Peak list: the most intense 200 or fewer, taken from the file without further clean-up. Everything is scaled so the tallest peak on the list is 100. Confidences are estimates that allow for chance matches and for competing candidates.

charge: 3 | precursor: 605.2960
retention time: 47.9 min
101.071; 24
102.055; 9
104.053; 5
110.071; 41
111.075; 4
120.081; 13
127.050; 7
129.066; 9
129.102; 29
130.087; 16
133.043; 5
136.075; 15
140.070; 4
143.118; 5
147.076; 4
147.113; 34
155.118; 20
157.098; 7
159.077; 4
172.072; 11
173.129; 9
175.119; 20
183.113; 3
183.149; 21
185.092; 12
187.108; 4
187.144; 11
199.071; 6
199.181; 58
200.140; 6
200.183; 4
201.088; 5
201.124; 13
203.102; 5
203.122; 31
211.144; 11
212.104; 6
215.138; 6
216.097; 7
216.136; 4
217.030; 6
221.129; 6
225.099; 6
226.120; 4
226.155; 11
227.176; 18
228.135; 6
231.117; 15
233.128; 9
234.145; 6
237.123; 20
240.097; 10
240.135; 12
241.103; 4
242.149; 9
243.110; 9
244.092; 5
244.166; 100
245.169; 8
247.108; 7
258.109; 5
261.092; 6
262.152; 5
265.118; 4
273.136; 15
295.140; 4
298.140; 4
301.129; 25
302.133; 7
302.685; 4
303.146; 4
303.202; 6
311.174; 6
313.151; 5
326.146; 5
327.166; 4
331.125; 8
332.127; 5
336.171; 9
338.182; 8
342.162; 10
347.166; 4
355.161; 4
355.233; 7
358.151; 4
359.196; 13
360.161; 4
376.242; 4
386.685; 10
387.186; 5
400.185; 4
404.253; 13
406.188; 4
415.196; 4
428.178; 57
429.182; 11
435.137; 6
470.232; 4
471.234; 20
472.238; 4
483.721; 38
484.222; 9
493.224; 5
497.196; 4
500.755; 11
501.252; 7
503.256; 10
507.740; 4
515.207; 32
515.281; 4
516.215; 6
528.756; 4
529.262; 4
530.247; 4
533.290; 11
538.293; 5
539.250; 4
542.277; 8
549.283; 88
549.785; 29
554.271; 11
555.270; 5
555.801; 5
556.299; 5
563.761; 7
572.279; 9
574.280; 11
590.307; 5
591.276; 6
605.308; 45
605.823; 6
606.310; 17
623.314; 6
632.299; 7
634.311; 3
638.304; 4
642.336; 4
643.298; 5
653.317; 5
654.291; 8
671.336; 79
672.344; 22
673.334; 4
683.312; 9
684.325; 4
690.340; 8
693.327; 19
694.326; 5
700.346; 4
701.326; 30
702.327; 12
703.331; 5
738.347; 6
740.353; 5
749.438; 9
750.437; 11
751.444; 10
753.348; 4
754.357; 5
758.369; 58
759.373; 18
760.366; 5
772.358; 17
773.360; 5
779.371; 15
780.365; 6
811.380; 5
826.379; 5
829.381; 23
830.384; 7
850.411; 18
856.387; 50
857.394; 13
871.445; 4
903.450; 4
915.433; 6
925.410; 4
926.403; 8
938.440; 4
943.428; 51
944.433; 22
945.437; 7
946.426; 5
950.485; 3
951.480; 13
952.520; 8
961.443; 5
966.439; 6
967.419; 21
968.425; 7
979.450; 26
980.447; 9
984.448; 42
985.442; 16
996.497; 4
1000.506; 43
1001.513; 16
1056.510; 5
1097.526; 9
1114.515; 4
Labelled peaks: 147.113 y1, 244.166 y2, 359.196 y3, 574.280 y5, 671.336 y6, 336.171 y6 2+, 758.369 y7, 871.445 y8, 301.129 b2, 358.151 b3, 471.234 b4, 572.279 b5, 701.326 b6, 772.358 b7, 386.685 b7 2+, 829.381 b8, 415.196 b8 2+, 943.428 b9, 1056.510 b10, 528.756 b10 2+, 129.102 y1-H2O, 130.087 y1-NH3, 226.155 y2-H2O, 342.162 y3-NH3, 653.317 y6-H2O, 327.166 y6-H2O 2+, 740.353 y7-H2O, 554.271 b5-H2O, 683.312 b6-H2O, 754.357 b7-H2O, 811.380 b8-H2O, 406.188 b8-H2O 2+, 925.410 b9-H2O, 926.403 b9-NH3, 563.761 b11-NH3 2+, 273.136 a2, 673.334 a6, 915.433 a9, 240.097 int. EAG-H2O, 243.110 int. AGN, 258.109 int. EAG, 295.140 int. PSQ-H2O, 302.133 int. TEA, 313.151 int. PSQ, 331.125 int. SQD, 400.185 int. SPSQ, 428.178 int. PSQD, 101.071 Q immonium, 102.055 E immonium, 110.071 H immonium, 136.075 Y immonium, 111.075 H immonium isotope, 241.103 int. EAG-H2O isotope, 245.169 y2 isotope, 387.186 b7 2+ isotope, 429.182 int. PSQD isotope, 472.238 b4 isotope, 529.262 b10 2+ isotope, 555.270 b5-H2O isotope, 672.344 y6 isotope, 702.327 b6 isotope, 703.331 b6 2nd isotope, 759.373 y7 isotope, 773.360 b7 isotope, 830.384 b8 isotope, 944.433 b9 isotope, 945.437 b9 2nd isotope
Putative peptide: HYGLTEAGNISPSQDPK, firm
Modified residues: none
Formula: C78H120N22O28
Theoretical neutral mass: 1812.8642 Da
Error: +1.1 ppm
Matched intensity: 42%
Cleavages seen: 14 of 16
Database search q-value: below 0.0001
From protein: Spermatogenesis-associated protein 20 (SPATA20, Q8TB22)
Protein positions: 432-448
Species: Homo sapiens
Order not shown by the fragments: H1-Y2, S13-Q14
Likely also present: LLQYC[Carbamidomethyl]ETGVK [z=2] - 227.176 b2, 303.202 y3, 355.233 b3, 404.253 y4, 533.290 y5, 693.327 y6, 856.387 y7, 984.448 y8, 1097.526 y9

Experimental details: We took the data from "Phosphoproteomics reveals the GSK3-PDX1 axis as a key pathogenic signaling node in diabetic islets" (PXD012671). Organisms in this study: Homo sapiens and Mus musculus. Recorded for this sample: material: pancreatic islets. Enzyme used for proteolysis: trypsin. Instrument: Q Exactive, HCD.